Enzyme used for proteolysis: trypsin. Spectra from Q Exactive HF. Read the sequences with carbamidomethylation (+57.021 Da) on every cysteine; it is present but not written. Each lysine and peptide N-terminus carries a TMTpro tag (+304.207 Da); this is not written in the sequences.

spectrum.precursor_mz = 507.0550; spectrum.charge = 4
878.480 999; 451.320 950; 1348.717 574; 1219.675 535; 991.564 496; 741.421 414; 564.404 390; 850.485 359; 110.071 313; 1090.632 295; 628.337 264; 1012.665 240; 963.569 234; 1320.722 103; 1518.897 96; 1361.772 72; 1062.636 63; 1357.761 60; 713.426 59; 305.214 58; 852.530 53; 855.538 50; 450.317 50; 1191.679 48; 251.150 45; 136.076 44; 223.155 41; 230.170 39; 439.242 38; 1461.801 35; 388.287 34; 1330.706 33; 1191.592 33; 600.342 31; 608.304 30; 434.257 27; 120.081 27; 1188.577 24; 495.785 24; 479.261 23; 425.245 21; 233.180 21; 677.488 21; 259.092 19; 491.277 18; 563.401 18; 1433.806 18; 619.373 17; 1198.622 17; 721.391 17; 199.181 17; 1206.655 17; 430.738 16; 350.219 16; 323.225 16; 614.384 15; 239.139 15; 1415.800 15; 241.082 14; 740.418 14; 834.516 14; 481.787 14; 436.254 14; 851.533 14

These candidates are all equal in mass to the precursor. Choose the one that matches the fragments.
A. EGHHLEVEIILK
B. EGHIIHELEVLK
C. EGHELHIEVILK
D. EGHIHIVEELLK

Choice D (EGHIHIVEELLK). Totals of matched b and y ions: 9 for A, 8 for B, 8 for C and 13 for D.

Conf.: 0.99
Peak assignments: 878.480: b5, 451.320: y1, 1348.717: b9, 1219.675: b8, 991.564: b6, 741.421: b4, 564.404: y2, 850.485: a5, 110.071: immonium H, 1090.632: b7, 628.337: b3, 963.569: a6, 1320.722: a9, 1062.636: a7, 713.426: a4, 305.214: cleaved tag, 1191.679: a8, 251.150: int(HI), 223.155: int(HI-CO), 1461.801: b10, 1330.706: b9-H2O, 600.342: a3, 434.257: b1, 479.261: int(HIVE), 677.488: y3, 259.092: int(EE), 491.277: b2, 1433.806: a10, 430.738: b5-H2O²⁺, 350.219: int(HIV), 241.082: int(EE-H2O)